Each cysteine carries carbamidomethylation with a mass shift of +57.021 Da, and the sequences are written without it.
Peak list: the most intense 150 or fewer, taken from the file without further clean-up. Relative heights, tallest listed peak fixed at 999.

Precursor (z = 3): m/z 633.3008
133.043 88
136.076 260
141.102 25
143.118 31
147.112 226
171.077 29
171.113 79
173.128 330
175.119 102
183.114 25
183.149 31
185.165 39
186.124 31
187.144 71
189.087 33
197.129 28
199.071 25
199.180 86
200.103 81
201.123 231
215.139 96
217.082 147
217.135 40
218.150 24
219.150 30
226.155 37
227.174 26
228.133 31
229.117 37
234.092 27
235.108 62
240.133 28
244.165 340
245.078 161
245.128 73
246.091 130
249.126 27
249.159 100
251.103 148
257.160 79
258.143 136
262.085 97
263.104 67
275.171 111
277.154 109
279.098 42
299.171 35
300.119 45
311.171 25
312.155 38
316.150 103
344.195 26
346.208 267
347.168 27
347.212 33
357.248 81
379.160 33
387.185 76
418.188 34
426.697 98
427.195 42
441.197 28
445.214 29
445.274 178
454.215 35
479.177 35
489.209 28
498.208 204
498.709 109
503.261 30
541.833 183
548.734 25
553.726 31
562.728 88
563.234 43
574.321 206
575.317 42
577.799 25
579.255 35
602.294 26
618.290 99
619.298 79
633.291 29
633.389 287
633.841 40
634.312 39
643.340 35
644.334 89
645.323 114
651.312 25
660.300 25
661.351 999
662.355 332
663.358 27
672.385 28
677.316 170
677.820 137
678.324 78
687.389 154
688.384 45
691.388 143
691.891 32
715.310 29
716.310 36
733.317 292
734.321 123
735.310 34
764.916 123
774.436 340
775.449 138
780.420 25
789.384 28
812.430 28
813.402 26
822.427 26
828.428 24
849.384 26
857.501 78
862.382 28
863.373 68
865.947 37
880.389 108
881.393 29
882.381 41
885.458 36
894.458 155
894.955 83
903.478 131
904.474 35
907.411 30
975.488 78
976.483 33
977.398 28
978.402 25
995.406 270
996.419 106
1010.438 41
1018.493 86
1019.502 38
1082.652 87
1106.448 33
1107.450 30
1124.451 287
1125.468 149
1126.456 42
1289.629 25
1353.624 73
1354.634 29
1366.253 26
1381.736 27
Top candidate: CTKLDDFDELSEVAQK, high
Formula: C80H128N20O31S | Theoretical neutral mass: 1896.8775 Da | Precursor mass error: +1.6 ppm | Explained intensity: 55% | Bond coverage: 13 of 15 | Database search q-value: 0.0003 | Protein: Carboxypeptidase A2 (CPA2, P48052) | Taxon: Homo sapiens | Precursor neutral mass: 1896.881 Da | Order not shown by the fragments: C1-T2, K3-L4
Peaks accounted for:
133.043 → a1
143.118 → VA-CO internal
147.112 → y1
171.113 → VA internal
173.128 → LS-CO internal
183.114 → LS-H2O internal
189.087 → SE-CO internal
199.071 → SE-H2O internal
200.103 → AQ internal
201.123 → LS internal
217.082 → SE internal
229.117 → LD internal
234.092 → a2
235.108 → DF-CO internal
245.078 → DE internal
257.160 → y2-H2O
258.143 → y2-NH3
262.085 → b2
263.104 → DF internal
275.171 → y2
299.171 → VAQ internal
316.150 → SEV internal
346.208 → y3
347.212 → y3 isotope
387.185 → SEVA internal
445.274 → y4
489.209 → b8-H2O++
498.208 → b8++
498.709 → b8++ isotope
503.261 → b4
553.726 → b9-H2O++
562.728 → b9++
563.234 → b9++ isotope
574.321 → y5
618.290 → b5
619.298 → b5 isotope
643.340 → y6-H2O
644.334 → y6-NH3
661.351 → y6
662.355 → y6 isotope
663.358 → y6 2nd isotope
715.310 → b6-H2O
733.317 → b6
734.321 → b6 isotope
774.436 → y7
862.382 → b7-H2O
863.373 → b7-NH3
880.389 → b7
881.393 → b7 isotope
885.458 → y8-H2O
903.478 → y8
904.474 → y8 isotope
977.398 → b8-H2O
978.402 → b8-H2O isotope
995.406 → b8
1018.493 → y9
1019.502 → y9 isotope
1106.448 → b9-H2O
1107.450 → b9-H2O isotope
1124.451 → b9

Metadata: The protease here was trypsin.